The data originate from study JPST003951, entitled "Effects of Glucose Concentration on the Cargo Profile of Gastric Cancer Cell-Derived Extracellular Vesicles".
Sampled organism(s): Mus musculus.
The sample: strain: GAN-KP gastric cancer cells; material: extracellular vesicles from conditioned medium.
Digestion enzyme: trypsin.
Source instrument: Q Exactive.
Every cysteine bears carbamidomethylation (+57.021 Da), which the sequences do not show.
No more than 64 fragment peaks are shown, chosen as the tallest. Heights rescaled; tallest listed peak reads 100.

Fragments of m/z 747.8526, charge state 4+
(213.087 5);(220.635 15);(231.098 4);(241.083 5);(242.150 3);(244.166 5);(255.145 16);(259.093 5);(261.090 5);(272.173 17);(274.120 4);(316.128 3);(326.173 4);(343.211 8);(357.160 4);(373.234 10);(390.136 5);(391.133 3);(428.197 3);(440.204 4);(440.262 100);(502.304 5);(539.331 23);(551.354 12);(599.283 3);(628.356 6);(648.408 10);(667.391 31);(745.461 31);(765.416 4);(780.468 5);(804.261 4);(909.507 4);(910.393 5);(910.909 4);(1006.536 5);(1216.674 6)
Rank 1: VSKEEETDENETEWLMEEIQVPAPR
Probability: 90%
Mods: none
Chemical formula: C127H198N32O49S
Monoisotopic mass: 2987.3706 Da
Organism: Mus musculus
Residues the ladder does not order: V1-L15, M16-E17, P24-R25
Fragment ions: ET-H2O internal 213.087, y4++ 220.635, ET internal 231.098, EE-H2O internal 241.083, IQ internal 242.150, y2-NH3 255.145, EE internal 259.093, ME internal 261.090, y2 272.173, EW internal 316.128, y3 343.211, MEE internal 390.136, y4 440.262, y5 539.331, y6 667.391, y7 780.468, y8 909.507, b15++ 910.393